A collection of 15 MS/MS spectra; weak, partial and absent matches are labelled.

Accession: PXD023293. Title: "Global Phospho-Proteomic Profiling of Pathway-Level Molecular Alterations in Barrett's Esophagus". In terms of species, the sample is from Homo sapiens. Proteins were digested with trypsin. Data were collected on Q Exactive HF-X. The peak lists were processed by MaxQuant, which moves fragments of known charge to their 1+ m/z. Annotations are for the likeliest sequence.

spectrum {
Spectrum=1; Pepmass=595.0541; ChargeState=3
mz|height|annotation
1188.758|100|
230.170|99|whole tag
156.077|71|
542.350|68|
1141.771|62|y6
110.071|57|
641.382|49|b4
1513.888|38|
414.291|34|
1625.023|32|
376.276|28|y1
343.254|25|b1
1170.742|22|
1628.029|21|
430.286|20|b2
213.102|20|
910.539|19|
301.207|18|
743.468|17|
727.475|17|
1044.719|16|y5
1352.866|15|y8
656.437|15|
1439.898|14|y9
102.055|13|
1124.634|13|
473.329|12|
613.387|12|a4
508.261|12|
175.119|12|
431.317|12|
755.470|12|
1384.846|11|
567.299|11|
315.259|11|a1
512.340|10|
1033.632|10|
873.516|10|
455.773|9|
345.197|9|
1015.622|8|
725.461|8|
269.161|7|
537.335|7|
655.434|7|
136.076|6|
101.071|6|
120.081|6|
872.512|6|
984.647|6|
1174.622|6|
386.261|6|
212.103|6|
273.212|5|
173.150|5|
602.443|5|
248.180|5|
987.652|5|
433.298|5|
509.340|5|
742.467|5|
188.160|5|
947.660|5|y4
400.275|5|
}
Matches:
  (+229.16)-LSPNPPK(+229.16)LTK(+229.16) picked at isotope +1 [0.99]
Intensity explained: 30% | Cleavages seen: 6 of 9

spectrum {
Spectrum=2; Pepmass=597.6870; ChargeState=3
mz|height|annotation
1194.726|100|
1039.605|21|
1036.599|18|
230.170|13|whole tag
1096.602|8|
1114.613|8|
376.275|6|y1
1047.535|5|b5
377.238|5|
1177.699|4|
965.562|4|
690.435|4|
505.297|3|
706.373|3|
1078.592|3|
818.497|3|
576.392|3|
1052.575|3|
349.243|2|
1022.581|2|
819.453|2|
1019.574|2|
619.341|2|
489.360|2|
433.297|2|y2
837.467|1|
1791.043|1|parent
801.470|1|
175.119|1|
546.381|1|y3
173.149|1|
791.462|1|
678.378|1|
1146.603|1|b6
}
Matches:
  (+229.16)-K(+229.16)DDDDVVIGK(+229.16) [0.90]
Intensity explained: 12% | Cleavages seen: 5 of 9 | Cleavage: one end was not made by the enzyme

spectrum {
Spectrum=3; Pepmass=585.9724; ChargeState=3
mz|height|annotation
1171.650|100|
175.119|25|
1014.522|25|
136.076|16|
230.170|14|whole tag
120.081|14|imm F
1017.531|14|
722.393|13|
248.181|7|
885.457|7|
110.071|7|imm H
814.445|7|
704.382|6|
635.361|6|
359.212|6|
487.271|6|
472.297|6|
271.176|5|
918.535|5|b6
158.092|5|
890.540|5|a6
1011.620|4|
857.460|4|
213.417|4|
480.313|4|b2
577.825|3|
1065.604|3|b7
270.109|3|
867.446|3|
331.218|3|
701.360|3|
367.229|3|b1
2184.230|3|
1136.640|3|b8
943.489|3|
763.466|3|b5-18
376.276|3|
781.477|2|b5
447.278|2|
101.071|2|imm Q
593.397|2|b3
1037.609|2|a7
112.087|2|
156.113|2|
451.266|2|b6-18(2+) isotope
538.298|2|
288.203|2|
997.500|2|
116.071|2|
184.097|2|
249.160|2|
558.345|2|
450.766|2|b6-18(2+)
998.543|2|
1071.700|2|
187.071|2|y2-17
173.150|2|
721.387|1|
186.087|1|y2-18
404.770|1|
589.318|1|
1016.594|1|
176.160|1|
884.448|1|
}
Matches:
  (+229.16)-HLISTHFAPGDFQG [0.85]
  anything else [0.15]
Intensity explained: 19% | Cleavages seen: 7 of 13 | Cleavage: one end was not made by the enzyme

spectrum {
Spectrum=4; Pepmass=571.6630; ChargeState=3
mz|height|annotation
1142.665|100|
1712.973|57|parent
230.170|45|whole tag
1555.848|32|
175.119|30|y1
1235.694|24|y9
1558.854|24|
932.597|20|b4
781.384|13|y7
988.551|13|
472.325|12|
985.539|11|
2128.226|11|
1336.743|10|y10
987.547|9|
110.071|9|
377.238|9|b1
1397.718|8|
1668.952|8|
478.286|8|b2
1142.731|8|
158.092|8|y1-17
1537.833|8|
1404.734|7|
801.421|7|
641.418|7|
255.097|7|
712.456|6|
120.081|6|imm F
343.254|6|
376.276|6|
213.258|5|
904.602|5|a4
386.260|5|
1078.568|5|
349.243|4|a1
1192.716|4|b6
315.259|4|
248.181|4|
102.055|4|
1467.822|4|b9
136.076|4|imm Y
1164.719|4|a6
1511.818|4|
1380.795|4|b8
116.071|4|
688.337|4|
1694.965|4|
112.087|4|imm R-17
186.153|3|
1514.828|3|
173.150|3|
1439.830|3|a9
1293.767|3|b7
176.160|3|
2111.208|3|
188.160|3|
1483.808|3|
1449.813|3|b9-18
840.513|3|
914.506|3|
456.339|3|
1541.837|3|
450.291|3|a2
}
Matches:
  (+229.16)-FTPK(+229.16)PYTSSAR [0.99]
Intensity explained: 42% | Cleavages seen: 8 of 10

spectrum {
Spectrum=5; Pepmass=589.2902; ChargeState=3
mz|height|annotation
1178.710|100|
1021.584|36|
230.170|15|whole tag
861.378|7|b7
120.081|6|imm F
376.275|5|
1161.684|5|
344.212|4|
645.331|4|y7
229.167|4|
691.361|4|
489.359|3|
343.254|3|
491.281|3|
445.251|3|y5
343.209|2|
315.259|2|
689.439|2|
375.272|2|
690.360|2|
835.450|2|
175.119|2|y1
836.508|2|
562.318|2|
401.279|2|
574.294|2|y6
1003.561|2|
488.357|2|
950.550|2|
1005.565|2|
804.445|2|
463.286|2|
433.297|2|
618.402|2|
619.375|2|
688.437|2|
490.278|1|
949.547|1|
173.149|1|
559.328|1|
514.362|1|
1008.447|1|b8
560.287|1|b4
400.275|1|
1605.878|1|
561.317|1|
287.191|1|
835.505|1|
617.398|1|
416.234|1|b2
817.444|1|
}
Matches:
  (+229.16)-ADSGEGDFLAEGGGVR [0.90]
Intensity explained: 16% | Cleavages seen: 8 of 15 | Cleavage: one end was not made by the enzyme

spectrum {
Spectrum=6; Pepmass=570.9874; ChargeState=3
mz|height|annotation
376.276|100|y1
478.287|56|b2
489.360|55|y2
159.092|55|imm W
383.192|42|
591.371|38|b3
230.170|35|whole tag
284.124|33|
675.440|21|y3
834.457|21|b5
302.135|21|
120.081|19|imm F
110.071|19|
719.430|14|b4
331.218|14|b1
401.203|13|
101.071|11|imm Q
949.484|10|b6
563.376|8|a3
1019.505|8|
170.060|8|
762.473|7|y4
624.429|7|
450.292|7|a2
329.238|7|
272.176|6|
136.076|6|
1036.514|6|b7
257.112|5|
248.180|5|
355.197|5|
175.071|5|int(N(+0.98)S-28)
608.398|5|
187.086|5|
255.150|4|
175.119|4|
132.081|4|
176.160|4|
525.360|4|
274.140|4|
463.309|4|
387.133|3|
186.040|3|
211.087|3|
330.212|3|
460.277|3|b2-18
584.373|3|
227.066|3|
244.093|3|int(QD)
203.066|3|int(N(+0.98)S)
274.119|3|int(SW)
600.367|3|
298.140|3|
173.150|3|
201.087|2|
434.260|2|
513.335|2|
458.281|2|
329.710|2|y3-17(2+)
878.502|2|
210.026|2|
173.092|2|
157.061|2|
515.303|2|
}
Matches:
  (+229.16)-TFLQDN(+0.98)SWIK(+229.16) [0.99]
Intensity explained: 65% | Cleavages seen: 9 of 9

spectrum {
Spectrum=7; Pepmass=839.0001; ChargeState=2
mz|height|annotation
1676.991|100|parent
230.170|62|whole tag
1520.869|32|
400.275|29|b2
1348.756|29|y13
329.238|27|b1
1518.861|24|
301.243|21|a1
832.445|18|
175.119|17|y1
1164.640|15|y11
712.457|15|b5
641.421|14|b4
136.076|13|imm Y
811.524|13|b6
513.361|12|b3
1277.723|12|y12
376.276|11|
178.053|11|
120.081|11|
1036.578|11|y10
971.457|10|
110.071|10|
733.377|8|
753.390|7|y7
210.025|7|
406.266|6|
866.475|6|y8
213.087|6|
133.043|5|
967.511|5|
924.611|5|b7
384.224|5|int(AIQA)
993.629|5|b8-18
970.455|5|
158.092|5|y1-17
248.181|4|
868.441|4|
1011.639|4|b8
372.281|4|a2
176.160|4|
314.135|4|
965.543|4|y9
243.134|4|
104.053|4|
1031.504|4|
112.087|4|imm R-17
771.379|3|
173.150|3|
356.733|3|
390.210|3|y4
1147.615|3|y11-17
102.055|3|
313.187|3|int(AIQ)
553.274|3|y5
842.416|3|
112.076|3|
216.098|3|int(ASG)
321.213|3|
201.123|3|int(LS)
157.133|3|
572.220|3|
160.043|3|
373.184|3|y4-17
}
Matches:
  (+229.16)-VAIQAVLSLYASGR [0.99]
Intensity explained: 67% | Cleavages seen: 11 of 13 | Cleavage: one end was not made by the enzyme

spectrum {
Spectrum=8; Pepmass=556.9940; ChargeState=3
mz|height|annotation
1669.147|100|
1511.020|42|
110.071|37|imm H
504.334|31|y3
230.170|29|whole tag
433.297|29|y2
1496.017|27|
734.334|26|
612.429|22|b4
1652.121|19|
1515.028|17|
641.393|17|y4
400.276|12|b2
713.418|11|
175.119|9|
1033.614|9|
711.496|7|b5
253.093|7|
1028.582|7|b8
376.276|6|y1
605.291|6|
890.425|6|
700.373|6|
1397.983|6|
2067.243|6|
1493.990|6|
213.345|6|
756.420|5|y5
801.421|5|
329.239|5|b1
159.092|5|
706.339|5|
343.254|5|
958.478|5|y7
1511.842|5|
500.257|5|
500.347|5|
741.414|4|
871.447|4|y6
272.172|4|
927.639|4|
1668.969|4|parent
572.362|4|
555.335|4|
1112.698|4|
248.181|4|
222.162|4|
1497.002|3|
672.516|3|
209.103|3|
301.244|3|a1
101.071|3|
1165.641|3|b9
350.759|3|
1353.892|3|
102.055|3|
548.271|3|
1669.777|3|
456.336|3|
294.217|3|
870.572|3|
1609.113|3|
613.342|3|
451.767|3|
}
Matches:
  (+229.16)-VAVIVSN(+0.98)DHAGK(+229.16) [0.99]
Intensity explained: 35% | Cleavages seen: 10 of 11

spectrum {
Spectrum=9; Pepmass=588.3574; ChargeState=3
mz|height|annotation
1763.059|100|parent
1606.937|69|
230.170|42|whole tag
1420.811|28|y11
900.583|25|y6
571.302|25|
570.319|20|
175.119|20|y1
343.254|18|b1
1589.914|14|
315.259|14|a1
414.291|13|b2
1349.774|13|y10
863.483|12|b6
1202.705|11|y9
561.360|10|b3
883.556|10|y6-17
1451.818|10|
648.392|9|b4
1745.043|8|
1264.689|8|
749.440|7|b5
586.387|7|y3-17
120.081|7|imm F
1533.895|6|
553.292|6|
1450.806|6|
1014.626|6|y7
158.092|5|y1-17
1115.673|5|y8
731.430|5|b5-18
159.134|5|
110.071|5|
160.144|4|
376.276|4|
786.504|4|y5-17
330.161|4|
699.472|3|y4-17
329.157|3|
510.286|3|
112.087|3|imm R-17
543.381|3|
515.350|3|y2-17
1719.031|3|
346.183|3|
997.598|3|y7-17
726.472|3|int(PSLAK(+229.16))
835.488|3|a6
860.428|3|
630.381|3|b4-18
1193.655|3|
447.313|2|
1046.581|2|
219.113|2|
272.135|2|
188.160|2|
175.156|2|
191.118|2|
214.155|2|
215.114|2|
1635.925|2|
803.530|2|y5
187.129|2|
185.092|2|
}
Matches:
  (+229.16)-IAFSTNPSLAK(+229.16)R [0.99]
Intensity explained: 62% | Cleavages seen: 8 of 11 | Cleavage: one end was not made by the enzyme

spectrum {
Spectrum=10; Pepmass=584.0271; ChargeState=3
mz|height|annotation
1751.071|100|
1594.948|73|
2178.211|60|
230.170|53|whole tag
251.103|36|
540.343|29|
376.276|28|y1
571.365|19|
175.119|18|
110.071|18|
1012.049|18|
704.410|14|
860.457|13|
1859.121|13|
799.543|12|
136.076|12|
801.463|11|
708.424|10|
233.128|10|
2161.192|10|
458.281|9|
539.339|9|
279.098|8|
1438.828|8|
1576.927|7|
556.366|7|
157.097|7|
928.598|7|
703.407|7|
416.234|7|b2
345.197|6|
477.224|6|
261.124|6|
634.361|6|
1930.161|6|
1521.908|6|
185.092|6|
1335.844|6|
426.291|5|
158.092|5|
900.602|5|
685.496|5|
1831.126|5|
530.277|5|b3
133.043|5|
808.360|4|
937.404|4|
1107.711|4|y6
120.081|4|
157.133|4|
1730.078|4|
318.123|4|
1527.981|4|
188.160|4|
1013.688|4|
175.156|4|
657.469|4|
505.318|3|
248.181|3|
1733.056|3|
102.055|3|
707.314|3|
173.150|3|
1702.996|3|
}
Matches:
  (+229.16)-AN(+0.98)NLSSLSK(+229.16)K(+229.16) [0.35]
  (+229.16)-IDIFGRTVSK(+229.16)R [0.05]
  anything else [0.60]

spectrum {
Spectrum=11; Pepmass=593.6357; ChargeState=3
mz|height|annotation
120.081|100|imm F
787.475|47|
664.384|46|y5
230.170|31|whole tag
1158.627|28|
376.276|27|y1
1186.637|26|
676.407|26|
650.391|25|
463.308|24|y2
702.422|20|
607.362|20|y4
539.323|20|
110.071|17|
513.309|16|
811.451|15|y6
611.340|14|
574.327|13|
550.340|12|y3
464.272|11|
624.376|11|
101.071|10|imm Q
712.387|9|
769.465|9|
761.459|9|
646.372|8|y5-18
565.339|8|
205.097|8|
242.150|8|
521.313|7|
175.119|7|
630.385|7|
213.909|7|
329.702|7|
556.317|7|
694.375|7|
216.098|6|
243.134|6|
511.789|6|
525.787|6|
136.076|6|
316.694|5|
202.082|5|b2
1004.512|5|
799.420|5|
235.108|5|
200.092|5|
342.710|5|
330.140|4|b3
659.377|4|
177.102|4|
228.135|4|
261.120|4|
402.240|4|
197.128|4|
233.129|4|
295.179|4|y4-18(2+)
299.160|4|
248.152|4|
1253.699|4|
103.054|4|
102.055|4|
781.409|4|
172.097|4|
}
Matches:
  NSQSFFSGLFGGSSK(+229.16) [0.99]
Intensity explained: 39% | Cleavages seen: 8 of 14

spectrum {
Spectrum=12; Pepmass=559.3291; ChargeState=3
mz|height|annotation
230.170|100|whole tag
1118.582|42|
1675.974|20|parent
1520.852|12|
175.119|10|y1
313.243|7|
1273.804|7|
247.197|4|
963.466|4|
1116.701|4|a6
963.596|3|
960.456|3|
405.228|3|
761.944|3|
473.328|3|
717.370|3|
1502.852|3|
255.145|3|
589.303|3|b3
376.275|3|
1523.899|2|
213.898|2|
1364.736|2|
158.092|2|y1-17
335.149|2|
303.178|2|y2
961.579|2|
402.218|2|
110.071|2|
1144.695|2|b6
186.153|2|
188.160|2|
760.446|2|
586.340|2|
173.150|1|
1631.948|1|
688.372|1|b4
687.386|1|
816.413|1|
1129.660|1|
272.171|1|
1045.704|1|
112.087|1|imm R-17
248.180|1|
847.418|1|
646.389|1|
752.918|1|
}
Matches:
  (+229.16)-TEEVVK(+229.16)QTQR [0.85]
  anything else [0.15]
Intensity explained: 52% | Cleavages seen: 5 of 9 | Cleavage: one end was not made by the enzyme

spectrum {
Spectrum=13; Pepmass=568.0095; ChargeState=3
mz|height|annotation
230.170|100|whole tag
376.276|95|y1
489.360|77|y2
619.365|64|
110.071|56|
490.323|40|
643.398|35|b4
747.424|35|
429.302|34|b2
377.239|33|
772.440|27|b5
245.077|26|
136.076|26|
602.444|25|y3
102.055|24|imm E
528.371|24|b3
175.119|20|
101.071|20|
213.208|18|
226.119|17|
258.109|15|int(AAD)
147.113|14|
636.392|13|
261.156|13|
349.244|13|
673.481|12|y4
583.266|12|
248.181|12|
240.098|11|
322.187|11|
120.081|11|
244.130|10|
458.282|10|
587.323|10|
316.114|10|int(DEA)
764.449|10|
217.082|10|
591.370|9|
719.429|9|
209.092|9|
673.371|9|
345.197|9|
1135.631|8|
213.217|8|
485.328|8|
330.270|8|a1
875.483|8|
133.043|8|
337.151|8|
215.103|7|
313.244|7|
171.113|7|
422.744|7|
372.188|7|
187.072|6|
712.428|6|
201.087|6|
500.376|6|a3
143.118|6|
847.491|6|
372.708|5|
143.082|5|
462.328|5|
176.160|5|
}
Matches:
  K(+229.16)AVDEAADALLK(+229.16) [0.95]
Intensity explained: 42% | Cleavages seen: 8 of 11

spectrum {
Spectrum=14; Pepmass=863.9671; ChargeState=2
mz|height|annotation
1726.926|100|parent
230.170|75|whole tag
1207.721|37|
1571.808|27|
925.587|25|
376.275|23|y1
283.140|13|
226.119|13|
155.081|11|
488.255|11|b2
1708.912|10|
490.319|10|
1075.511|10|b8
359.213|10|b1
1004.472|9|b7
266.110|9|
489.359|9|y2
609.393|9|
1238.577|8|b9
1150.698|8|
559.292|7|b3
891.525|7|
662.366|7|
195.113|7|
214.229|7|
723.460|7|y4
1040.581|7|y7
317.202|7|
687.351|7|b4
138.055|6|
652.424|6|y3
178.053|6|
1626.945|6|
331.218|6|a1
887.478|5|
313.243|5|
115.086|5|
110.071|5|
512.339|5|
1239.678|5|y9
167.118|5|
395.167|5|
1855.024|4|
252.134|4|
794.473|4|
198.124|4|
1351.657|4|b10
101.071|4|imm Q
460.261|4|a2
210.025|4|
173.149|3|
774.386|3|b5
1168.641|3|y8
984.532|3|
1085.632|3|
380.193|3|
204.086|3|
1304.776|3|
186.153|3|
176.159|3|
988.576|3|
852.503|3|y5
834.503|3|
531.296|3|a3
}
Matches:
  (+229.16)-EEAQSTEAYLK(+229.16) [0.99]
Intensity explained: 51% | Cleavages seen: 10 of 10 | Cleavage: one end was not made by the enzyme

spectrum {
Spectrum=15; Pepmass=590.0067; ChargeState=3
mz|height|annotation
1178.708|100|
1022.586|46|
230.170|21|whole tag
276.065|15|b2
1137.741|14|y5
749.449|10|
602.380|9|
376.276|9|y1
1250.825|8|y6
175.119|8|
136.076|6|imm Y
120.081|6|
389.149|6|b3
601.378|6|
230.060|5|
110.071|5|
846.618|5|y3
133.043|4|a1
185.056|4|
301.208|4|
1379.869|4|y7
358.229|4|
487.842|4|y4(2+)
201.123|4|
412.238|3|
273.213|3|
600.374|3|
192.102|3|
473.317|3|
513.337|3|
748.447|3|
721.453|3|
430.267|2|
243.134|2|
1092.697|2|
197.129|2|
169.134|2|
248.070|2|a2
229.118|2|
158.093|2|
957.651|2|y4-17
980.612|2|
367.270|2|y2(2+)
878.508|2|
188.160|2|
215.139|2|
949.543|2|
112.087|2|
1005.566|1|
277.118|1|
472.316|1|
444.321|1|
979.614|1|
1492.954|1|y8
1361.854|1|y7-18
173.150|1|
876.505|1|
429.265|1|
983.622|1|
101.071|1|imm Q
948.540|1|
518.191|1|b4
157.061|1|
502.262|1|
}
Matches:
  C(+57.02)DLEIYQLK(+229.16)K(+229.16) [0.99]
Intensity explained: 28% | Cleavages seen: 8 of 9